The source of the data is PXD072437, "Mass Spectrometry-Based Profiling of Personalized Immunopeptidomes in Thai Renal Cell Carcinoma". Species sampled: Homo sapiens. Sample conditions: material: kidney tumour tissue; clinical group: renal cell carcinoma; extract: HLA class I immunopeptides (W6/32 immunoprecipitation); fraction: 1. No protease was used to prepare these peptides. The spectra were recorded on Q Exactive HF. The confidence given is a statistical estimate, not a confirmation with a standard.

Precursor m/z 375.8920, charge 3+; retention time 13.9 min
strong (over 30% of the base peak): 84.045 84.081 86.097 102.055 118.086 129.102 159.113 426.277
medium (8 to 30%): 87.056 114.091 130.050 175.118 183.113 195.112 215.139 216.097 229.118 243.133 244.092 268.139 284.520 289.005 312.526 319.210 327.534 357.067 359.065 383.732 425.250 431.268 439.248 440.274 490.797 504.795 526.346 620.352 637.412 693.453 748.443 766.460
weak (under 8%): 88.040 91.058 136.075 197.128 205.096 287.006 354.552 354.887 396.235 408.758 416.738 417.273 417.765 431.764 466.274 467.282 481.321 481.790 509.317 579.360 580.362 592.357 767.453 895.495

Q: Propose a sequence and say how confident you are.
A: (-17.03)-QRKLKELEV
Conf.: 0.99

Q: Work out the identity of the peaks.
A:
84.045	a1
84.081	imm. K-NH3
86.097	imm. L/I
102.055	imm. E
118.086	y1
229.118	y2-H2O
268.139	b2
319.210	b5 2+
383.732	b6 2+
396.235	b3
431.268	b7-H2O 2+
431.764	b7-NH3 2+
440.274	b7 2+
481.321	a4
504.795	b8 2+
509.317	b4
637.412	b5
748.443	b6-H2O
766.460	b6

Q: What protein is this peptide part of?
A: Hsp90 co-chaperone Cdc37 (CDC37, Q16543), residues 65 to 73.

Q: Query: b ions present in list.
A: b2, b3, b4, b5, b6, b7 and b8.

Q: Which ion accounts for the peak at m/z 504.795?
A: The identity of the m/z 504.795 peak is b8 2+: the first 8 residues (QRKLKELE), charge 2+.

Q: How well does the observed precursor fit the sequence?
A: Compared with the calculated m/z (375.8924), the error amounts to -1.1 ppm.